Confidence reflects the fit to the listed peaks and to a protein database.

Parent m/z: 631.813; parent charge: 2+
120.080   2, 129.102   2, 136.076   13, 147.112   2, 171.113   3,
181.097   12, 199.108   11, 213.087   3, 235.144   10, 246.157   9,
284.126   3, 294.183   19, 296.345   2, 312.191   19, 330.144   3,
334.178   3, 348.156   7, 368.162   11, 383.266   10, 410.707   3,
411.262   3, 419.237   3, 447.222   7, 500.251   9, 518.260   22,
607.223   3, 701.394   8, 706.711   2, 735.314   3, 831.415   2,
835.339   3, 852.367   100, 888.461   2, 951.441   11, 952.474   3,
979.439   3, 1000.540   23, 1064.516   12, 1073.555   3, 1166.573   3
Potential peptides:
1. PTLVPSC(cam)FDAR (likely)
Neutral mass: 1261.611 Da
Fragment matches: y7 = 852.367, b3 = 312.191, b3-18 = 294.183, b2-18 = 181.097, y9 = 1064.516, y8 = 951.441, b2 = 199.108, a4 = 383.266, y2 = 246.157, a2 = 171.113, y7-17 = 835.339, b4 = 411.262, internal PSC(cam)FD = 607.223, immonium F = 120.080

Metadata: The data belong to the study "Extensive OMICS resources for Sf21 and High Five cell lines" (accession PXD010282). Species listed for the study: Spodoptera frugiperda and Trichoplusia ni. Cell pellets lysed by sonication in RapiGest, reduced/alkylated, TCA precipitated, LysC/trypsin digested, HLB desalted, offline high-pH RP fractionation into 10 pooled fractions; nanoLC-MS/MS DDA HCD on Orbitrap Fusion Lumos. The sample: strain: High Five; material: cells; extract: tryptic peptides, high pH reversed-phase prefractionated; method: MaxQuant Andromeda peak list, HCD FTMS. Protease: trypsin. Note that fragments of known charge are reported as if singly charged.